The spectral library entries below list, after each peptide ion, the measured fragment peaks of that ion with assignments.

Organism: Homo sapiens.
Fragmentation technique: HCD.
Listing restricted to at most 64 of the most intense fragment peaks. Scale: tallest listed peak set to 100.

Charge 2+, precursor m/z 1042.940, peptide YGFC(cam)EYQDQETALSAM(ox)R
(120.081,17)(immonium F) (136.076,18)(immonium Y) (175.119,14)(y1) (177.102,9)(internal-GF-CO) (193.097,18)(a2)
(205.097,6)(internal-GF) (221.092,20)(b2) (233.059,7) (251.085,9) (258.155,6)(y2-CH4SO)
(278.113,40) (292.129,6)(internal-YQ) (308.106,18)(internal-FC(cam)) (322.154,14)(y2) (323.137,7)
(329.193,11)(y3-CH4SO) (380.121,6) (393.191,30)(y3) (396.119,7) (397.187,23)
(416.225,36)(y4-CH4SO) (425.184,6) (437.149,11)(internal-FC(cam)E) (480.223,100)(y4) (500.196,9)(a4)
(528.192,10)(b4) (529.310,15)(y5-CH4SO) (555.190,11) (593.307,40)(y5) (600.211,9)(internal-FC(cam)EY)
(600.346,15)(y6-CH4SO) (612.214,6) (629.236,13)(a5) (639.222,21)(b5-H2O) (657.232,15)(b5)
(664.346,37)(y6) (701.393,20)(y7-CH4SO) (765.392,49)(y7) (775.274,7) (792.297,9)(a6)
(802.285,12)(b6-H2O) (820.296,14)(b6) (830.435,14)(y8-CH4SO) (894.435,34)(y8) (948.354,7)(b7)
(958.493,20)(y9-CH4SO) (1005.467,8)(y9-NH3) (1011.452,6) (1022.493,34)(y9) (1063.384,7)(b8)
(1073.521,37)(y10-CH4SO) (1137.520,64)(y10) (1184.563,8) (1201.582,27)(y11-CH4SO) (1247.567,5)(y11-H2O)
(1248.557,14)(y11-NH3) (1265.578,54)(y11) (1364.642,20)(y12-CH4SO) (1428.643,37)(y12) (1493.687,8)(y13-CH4SO)
(1557.684,12)(y13) (1596.700,13) (1660.698,18) (1662.678,7)
ID confidence: 99%

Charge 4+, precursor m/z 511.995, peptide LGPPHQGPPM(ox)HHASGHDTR
(110.072,22)(immonium H) (111.045,6) (127.087,18)(internal-GP-CO) (129.055,14) (136.076,6)
(143.118,9)(a2) (147.066,5) (155.082,12)(internal-GP) (171.113,16)(b2) (175.119,7)(y1)
(193.097,10) (212.139,5) (235.119,17)(internal-PH) (259.130,4) (266.123,6)(internal-HQ)
(276.167,100)(y2) (311.258,7) (391.193,5)(y3) (420.940,4) (421.191,7)(y11+++)
(440.705,13)(y8++) (453.467,12) (453.717,12) (460.231,4)(internal-PPHQ) (465.217,5)
(469.468,28)(y17++++) (469.717,29)(y17++++ M+1) (483.723,5)(y18++++) (484.227,8) (500.228,5)(y9-H2O++)
(509.231,9)(y9++) (509.558,4) (517.249,16)(internal-PPHQG) (533.901,8) (560.918,11)(y15+++)
(574.272,5)(b11-H2O++) (585.275,6)(y5) (593.270,12)(y16+++) (593.605,14)(y16+++ M+1) (595.275,5)
(599.277,5)(y11-CH4SO++) (604.288,12) (623.295,15) (625.621,35)(y17+++) (631.279,17)(y11++)
(638.952,5) (639.292,7) (644.629,36)(y18+++) (647.805,5)(y12-CH4SO++) (672.308,18)(y6)
(676.311,9) (679.810,7)(y12++) (708.315,17)(y13++) (743.343,22)(y7) (751.822,7)
(763.829,9)(y14-NH3++) (764.334,9)(y14-NH3++ M+1) (800.348,12) (828.857,11) (840.877,8)(y15++)
(857.902,7) (880.398,9)(y8) (889.401,12)(y16++) (889.899,15)(y16++ M+1)
ID confidence: 99%